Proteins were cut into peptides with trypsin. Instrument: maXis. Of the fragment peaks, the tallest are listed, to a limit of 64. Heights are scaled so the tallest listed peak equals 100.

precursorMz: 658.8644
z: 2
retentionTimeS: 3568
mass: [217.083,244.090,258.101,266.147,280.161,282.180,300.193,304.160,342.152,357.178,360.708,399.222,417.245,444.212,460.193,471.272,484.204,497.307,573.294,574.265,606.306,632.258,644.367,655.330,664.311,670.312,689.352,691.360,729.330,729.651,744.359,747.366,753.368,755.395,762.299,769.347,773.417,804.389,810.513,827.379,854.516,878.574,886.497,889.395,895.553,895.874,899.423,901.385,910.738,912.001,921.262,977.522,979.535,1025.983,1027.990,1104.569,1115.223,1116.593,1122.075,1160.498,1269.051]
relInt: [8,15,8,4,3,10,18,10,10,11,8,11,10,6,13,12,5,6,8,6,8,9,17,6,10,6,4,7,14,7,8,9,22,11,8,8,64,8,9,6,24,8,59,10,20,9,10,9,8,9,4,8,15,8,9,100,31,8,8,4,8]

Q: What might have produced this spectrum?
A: {"LVSMIENLLER": "near certain, 99%"}

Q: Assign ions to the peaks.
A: 304.160 = y2; 417.245 = y3; 644.367 = y5; 773.417 = y6; 886.497 = y7; 1104.569 = y9; 300.193 = b3; 755.395 = y6-H2O; 282.180 = b3-H2O; 357.178 = internal IEN

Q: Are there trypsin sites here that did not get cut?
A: None were missed.